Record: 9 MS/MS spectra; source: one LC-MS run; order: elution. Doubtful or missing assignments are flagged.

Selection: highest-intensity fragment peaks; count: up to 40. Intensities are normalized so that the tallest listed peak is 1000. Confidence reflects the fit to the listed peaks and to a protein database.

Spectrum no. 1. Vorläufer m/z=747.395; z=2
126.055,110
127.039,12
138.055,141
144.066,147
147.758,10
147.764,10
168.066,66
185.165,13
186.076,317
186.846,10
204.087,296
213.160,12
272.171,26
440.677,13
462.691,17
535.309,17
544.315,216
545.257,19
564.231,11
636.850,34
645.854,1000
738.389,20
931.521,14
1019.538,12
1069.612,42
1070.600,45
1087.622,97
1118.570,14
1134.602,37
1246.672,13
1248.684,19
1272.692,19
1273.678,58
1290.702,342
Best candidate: unknown

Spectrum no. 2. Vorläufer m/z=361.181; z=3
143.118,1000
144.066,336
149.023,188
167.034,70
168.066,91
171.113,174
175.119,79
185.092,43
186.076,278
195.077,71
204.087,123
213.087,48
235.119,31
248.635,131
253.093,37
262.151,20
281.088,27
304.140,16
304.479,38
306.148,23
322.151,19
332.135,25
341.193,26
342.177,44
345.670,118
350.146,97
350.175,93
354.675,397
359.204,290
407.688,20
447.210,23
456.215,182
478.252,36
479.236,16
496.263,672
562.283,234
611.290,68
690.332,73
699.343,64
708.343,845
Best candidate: unassigned

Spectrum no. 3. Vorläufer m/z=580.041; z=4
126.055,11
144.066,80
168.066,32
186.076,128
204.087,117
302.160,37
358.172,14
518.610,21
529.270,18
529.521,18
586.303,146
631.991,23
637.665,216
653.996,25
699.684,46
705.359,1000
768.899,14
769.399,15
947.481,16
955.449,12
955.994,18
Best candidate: unknown

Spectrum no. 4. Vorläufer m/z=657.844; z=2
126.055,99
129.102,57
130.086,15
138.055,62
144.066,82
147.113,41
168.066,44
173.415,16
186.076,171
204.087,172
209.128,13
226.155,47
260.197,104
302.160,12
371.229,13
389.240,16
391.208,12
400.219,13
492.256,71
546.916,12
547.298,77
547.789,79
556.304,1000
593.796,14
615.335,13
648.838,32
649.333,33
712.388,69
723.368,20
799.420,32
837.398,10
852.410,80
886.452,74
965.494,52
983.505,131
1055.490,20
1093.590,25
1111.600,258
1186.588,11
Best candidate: no confident match

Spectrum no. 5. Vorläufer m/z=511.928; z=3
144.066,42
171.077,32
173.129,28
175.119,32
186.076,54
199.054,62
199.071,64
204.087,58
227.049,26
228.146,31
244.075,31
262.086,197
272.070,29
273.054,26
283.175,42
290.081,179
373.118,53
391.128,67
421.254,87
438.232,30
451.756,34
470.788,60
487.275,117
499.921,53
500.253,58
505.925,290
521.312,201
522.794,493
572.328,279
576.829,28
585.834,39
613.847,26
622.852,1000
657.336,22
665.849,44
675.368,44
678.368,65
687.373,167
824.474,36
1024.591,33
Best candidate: C(+57.02)ETVAAARPVT(+203.08)R
Confidence: probable
Next best: none close
Peak assignments: {"175.12": "y1", "228.15": "AR internal", "262.09": "a2", "272.07": "b2-H2O", "290.08": "b2", "373.12": "b3-H2O", "391.13": "b3", "451.76": "y6++", "487.28": "y7++", "505.93": "prec-H2O+++", "522.79": "y8++", "572.33": "y9++", "613.85": "y10-H2O++", "622.85": "y10++", "675.37": "y4", "678.37": "y11-H2O++", "687.37": "y11++"}

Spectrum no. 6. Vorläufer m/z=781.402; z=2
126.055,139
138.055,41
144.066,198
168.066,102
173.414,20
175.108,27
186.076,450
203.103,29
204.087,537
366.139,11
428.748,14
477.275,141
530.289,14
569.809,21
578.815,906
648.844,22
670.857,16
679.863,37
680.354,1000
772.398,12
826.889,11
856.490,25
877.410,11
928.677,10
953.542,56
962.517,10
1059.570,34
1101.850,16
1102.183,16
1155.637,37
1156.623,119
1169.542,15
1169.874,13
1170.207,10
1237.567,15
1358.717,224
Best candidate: TT(+203.08)PPT(+203.08)TATPIR
Confidence: outside chance
Next best: TT(+203.08)PPTT(+203.08)ATPIR - outside chance; TT(+203.08)PPTTAT(+203.08)PIR - outside chance
The peaks do not settle the modification site.
Peak assignments (first sequence): {"530.29": "y8++", "569.81": "y9-H2O++", "578.82": "y9++", "772.40": "prec-H2O++", "962.52": "y7", "1059.57": "y8", "1156.62": "y9"}

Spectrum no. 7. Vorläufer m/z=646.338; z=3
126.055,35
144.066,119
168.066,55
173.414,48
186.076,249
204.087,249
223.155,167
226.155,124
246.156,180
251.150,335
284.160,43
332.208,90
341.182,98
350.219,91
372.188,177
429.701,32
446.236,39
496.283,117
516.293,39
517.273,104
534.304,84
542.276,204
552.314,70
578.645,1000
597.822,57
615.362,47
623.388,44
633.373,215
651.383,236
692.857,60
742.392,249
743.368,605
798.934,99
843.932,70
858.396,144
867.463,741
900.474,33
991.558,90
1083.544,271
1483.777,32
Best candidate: unassigned

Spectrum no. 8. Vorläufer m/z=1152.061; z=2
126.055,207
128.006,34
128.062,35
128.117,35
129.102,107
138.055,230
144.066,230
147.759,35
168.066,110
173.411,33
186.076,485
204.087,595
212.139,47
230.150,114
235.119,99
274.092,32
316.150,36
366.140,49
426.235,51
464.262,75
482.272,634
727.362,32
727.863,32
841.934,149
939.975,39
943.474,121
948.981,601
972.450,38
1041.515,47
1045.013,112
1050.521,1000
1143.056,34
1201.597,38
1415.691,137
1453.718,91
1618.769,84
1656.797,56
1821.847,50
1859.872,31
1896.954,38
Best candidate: VDTKPLEESS(+203.08)T(+203.08)LDPHTK
Confidence: outside chance
Next best: VDTKPLEES(+203.08)ST(+203.08)LDPHTK - outside chance; VDTKPLEES(+203.08)S(+203.08)TLDPHTK - outside chance
The peaks do not settle the modification site.
Peak assignments (first sequence): {"129.10": "y1-H2O", "230.15": "y2-H2O", "316.15": "b3", "426.24": "b4-H2O", "464.26": "y4-H2O", "482.27": "y4", "1045.01": "y15++", "1143.06": "prec-H2O++", "1821.85": "b13", "1859.87": "y13"}

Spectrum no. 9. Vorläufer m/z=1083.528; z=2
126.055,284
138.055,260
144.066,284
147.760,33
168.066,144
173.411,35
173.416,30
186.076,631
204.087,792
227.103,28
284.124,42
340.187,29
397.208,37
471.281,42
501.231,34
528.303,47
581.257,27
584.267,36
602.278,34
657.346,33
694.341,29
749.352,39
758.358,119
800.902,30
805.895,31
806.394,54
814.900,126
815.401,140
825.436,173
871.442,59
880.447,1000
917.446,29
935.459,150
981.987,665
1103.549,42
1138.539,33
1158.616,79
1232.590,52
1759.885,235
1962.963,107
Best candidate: not identified

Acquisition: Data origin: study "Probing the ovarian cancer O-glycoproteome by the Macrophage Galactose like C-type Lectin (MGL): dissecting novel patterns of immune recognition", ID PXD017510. Organism(s): Homo sapiens. Cell lysate or neuraminidase-treated conditioned medium digested with trypsin, C18 cleanup, neuraminidase, VVA lectin weak affinity chromatography enrichment of Tn glycopeptides, StageTip desalting; nanoLC Orbitrap Fusion with top-5 HCD and ETD fragmentation. The sample: strain: OVCAR-3; material: secretome (conditioned culture medium); genotype: COSMC knockout (SimpleCell); medium: RPMI 1640 with 10% fetal calf serum; health: ovarian cancer; extract: VVA lectin weak affinity chromatography Tn-glycopeptide enrichment. For digestion, trypsin was used. Fragmentation by HCD; spectra measured on Orbitrap Fusion.